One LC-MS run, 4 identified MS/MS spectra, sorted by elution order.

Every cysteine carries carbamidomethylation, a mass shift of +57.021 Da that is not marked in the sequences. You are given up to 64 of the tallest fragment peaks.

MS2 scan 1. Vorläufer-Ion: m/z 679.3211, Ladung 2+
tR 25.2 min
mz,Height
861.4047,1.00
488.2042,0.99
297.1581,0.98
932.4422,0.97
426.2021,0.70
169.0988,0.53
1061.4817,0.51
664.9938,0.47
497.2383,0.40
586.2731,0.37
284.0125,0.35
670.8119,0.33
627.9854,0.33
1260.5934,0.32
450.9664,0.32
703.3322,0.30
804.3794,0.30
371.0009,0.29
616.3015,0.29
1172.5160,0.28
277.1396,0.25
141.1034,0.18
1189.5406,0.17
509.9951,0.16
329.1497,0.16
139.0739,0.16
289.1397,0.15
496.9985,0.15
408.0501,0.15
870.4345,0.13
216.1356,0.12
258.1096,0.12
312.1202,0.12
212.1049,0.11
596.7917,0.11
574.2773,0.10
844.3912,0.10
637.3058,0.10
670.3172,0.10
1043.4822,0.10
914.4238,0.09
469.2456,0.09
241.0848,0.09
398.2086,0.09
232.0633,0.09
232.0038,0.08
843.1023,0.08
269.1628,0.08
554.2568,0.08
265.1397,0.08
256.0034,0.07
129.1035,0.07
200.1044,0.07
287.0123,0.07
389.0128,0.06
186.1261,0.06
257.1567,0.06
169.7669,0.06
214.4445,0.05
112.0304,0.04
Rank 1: PAQEAGTSKPNEE (99%)
Labelled peaks: a2 141.10 | b2 169.10 | int. AQ 200.10 | int. PN 212.10 | int. SK 216.14 | int. QE 258.11 | a3 269.16 | b3 297.16 | int. AQE 329.15 | a4 398.21 | b4 426.20 | a5 469.25 | y4 488.20 | b5 497.24 | b6 554.26 | y11-H2O++ 586.27 | b12-H2O++ 596.79 | y5 616.30 | b7-H2O 637.31 | p-H2O++ 670.32 | p-NH3++ 670.81 | y6 703.33 | y7 804.38 | y8 861.40 | b9 870.43 | y9-H2O 914.42 | y9 932.44 | y10-H2O 1043.48 | y10 1061.48 | y11-NH3 1172.52 | y11 1189.54 | y12 1260.59

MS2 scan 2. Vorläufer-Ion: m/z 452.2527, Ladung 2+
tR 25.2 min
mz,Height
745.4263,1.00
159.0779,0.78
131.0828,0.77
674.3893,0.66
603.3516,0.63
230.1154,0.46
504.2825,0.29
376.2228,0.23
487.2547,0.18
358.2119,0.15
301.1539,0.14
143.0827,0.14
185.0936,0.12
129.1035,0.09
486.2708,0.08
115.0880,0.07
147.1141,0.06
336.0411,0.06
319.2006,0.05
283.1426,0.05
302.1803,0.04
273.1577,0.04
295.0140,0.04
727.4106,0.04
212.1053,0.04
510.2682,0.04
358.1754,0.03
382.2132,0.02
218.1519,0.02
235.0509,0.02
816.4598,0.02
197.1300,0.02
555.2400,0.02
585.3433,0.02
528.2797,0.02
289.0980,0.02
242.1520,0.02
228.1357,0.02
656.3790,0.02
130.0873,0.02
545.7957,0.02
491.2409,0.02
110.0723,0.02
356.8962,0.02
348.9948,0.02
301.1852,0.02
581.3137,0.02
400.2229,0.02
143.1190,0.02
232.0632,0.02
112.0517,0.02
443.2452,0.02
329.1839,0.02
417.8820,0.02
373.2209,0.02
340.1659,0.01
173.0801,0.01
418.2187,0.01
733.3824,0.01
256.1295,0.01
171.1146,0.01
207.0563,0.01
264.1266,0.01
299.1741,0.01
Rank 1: SAAAVQGTAK (99%)
Labelled peaks: int. AA-CO 115.09 | y1-H2O 129.10 | y1-NH3 130.09 | a2 131.08 | int. AA 143.08 | int. AV-CO 143.12 | y1 147.11 | b2 159.08 | int. AV 171.11 | b3-H2O 212.11 | y2 218.15 | int. VQ 228.14 | b3 230.12 | int. AAV 242.15 | a4 273.16 | b4-H2O 283.14 | int. AVQ 299.17 | b4 301.15 | y6++ 302.18 | y3 319.20 | y7-NH3++ 329.18 | int. QGTA 358.18 | y4-H2O 358.21 | y8++ 373.22 | y4 376.22 | b5-H2O 382.21 | b5 400.22 | p-H2O++ 443.25 | y5-H2O 486.27 | y5-NH3 487.25 | y5 504.28 | b6-H2O 510.27 | b6 528.28 | y6-H2O 585.34 | y6 603.35 | y7-H2O 656.38 | y7 674.39 | y8-H2O 727.41 | y8 745.43 | y9 816.46

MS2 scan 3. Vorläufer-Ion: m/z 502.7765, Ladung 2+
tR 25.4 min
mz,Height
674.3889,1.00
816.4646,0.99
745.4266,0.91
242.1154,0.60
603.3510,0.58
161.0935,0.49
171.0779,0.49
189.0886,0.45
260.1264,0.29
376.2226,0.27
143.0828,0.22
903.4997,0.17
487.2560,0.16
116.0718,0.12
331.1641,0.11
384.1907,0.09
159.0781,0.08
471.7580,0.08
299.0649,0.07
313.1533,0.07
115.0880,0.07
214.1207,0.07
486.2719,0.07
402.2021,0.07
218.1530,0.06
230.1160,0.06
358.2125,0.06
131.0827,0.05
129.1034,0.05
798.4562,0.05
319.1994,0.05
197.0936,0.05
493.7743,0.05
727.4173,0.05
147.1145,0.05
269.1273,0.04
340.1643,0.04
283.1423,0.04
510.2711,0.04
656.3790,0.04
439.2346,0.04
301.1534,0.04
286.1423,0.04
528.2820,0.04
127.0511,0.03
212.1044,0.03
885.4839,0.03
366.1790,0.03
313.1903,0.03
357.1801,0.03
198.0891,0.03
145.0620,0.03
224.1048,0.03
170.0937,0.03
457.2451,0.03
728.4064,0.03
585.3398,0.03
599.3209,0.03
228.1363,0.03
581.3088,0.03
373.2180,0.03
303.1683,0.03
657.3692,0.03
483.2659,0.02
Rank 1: TSAAAVQGTAK (99%)
Labelled peaks: int. AA-CO 115.09 | y1-H2O 129.10 | int. SA-CO 131.08 | int. AA 143.08 | y1 147.11 | int. SA 159.08 | a2 161.09 | b2-H2O 171.08 | b2 189.09 | int. SAA-H2O 212.10 | int. AAA 214.12 | y2 218.15 | int. VQ 228.14 | int. SAA 230.12 | b3-H2O 242.12 | b3 260.13 | int. SAAA 301.15 | a4 303.17 | b4-H2O 313.15 | int. AAAV 313.19 | y3 319.20 | b4 331.16 | y4-H2O 358.21 | y8++ 373.22 | y4 376.22 | b5-H2O 384.19 | b5 402.20 | y5-H2O 486.27 | y5-NH3 487.26 | p-H2O++ 493.77 | y6-H2O 585.34 | y6 603.35 | y7-H2O 656.38 | y7 674.39 | y8-H2O 727.42 | y8-NH3 728.41 | y8 745.43 | y9-H2O 798.46 | y9 816.46 | y10-H2O 885.48 | y10 903.50

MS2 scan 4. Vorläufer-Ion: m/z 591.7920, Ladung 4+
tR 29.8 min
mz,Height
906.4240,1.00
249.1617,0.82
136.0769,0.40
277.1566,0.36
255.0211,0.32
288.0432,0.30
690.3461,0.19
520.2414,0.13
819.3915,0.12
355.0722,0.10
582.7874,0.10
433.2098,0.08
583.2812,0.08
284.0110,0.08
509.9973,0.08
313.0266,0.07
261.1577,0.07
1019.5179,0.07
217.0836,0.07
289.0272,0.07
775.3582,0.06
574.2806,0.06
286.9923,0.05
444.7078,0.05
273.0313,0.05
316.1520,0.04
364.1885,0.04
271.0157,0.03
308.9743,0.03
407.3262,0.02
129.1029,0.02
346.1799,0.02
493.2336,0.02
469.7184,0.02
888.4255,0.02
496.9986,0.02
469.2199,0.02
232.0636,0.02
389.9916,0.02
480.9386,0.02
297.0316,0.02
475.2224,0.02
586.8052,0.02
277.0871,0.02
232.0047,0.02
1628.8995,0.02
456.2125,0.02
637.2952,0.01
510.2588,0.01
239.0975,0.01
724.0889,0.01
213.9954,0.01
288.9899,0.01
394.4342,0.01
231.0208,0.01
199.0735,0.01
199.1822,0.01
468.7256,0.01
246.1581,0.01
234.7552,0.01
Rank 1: [Carbamyl]-LKMKGDYFRYLSEVASGDNK (90%)
Labelled peaks: a1 129.10 | imm. Y 136.08 | int. SE-H2O 199.07 | int. SE 217.08 | int. YL-CO 249.16 | y2 261.16 | int. YL 277.16 | int. SEV 316.15 | int. YLS-H2O 346.18 | int. YLS 364.19 | y4 433.21 | y9-H2O++ 444.71 | int. YLSE 493.23 | y10++ 510.26 | y5 520.24 | y11-H2O++ 582.79 | y11-NH3++ 583.28 | y7 690.35 | y8 819.39 | y9 906.42 | y10 1019.52

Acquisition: The origin of the sample is Homo sapiens. Fragmentation type: HCD.